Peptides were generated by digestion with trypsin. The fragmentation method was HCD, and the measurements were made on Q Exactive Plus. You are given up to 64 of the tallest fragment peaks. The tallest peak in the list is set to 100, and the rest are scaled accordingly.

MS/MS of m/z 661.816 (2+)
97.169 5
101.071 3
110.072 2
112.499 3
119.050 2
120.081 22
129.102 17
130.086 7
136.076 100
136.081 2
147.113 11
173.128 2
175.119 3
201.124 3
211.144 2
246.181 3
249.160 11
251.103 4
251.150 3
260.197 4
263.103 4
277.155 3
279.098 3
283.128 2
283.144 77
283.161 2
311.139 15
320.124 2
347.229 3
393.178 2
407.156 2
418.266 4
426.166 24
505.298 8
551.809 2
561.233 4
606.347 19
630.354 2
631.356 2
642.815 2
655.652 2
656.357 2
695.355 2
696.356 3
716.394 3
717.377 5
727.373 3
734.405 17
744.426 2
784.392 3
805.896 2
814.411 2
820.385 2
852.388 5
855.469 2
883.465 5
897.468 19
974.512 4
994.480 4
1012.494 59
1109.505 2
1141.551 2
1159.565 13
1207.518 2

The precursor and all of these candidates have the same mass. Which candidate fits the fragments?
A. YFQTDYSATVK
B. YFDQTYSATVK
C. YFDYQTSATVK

C

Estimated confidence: 99%
Fragment assignments: 101.071 is Q immonium | 120.081 is F immonium | 129.102 is y1-H2O | 130.086 is y1-NH3 | 136.076 is Y immonium | 147.113 is y1 | 173.128 is int. TV-CO | 201.124 is int. TV | 246.181 is y2 | 251.103 is int. DY-CO | 263.103 is int. FD | 279.098 is int. DY | 283.144 is a2 | 311.139 is b2 | 347.229 is y3 | 393.178 is int. YQT | 407.156 is int. DYQ | 418.266 is y4 | 426.166 is b3 | 505.298 is y5 | 606.347 is y6 | 716.394 is y7-H2O | 717.377 is y7-NH3 | 734.405 is y7 | 897.468 is y8 | 994.480 is y9-H2O | 1012.494 is y9 | 1141.551 is y10-H2O | 1159.565 is y10